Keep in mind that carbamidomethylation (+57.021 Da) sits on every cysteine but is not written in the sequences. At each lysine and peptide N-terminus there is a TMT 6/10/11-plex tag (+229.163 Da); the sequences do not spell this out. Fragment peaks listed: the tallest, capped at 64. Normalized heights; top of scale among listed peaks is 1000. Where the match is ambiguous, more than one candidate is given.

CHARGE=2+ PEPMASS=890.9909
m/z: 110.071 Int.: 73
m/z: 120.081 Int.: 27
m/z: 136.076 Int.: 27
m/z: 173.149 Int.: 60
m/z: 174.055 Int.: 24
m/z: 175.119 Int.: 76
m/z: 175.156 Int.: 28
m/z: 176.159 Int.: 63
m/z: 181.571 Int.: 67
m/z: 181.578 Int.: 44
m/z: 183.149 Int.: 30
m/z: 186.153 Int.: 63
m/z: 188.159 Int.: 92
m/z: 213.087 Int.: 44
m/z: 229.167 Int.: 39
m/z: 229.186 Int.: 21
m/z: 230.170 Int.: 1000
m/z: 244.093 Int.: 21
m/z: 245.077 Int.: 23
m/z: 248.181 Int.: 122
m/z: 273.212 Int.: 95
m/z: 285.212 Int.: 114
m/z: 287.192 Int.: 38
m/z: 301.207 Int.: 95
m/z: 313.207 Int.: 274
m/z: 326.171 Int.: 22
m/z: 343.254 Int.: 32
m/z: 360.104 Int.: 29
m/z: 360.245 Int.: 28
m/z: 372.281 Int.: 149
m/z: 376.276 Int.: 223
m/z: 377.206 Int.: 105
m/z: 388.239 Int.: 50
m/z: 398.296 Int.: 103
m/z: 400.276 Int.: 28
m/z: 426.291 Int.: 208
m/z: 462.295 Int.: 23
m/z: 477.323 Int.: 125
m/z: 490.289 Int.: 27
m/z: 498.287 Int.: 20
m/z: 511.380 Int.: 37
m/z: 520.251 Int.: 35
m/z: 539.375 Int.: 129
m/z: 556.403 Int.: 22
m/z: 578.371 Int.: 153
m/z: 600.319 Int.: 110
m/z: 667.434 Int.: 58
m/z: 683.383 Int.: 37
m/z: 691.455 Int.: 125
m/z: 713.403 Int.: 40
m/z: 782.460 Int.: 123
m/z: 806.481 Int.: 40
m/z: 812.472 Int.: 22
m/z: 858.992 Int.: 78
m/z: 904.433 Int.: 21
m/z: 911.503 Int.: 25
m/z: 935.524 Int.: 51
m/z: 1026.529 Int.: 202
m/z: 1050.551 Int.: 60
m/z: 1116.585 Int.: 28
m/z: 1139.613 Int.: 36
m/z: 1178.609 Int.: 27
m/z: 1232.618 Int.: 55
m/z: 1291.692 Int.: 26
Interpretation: M[+15.9949]ILQDEDITTK (prob. 0.99)
Mods: oxidation on M1
Molecular formula: C71[13C]8H135N15[15N]2O26S
Intensity explained: 54%
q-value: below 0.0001
From protein: Plexin-A4 (Plxna4, Q80UG2)
Protein positions: 1562-1572
Organism: Mus musculus
Measured neutral mass: 1779.967 Da
What each peak is: 230.170 [cleaved tag], 376.276 [y1], 377.206 [b1], 426.291 [b2-CH4SO], 462.295 [a2], 477.323 [y2], 490.289 [b2], 539.375 [b3-CH4SO], 578.371 [y3], 667.434 [b4-CH4SO], 691.455 [y4], 782.460 [b5-CH4SO], 806.481 [y5], 858.992 [prec-CH4SO(2+)], 911.503 [b6-CH4SO], 935.524 [y6], 1026.529 [b7-CH4SO], 1050.551 [y7], 1139.613 [b8-CH4SO], 1178.609 [y8], 1291.692 [y9]

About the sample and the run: This sample is of Mus musculus origin. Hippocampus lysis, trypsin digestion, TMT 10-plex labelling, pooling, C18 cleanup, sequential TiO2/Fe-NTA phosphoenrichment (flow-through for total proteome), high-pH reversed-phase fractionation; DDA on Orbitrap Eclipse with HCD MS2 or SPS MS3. The sample: strain: C57BL/6J background; material: hippocampus; time: postnatal day 20; extract: total proteome (phospho-enrichment flow-through), high-pH reversed-phase fraction; tmt mix: 5 control and 5 Ndr1/2 double knockout hippocampi; fraction: high-pH fraction 4. Protease: trypsin. Spectra from Orbitrap Eclipse, fragmentation method HCD.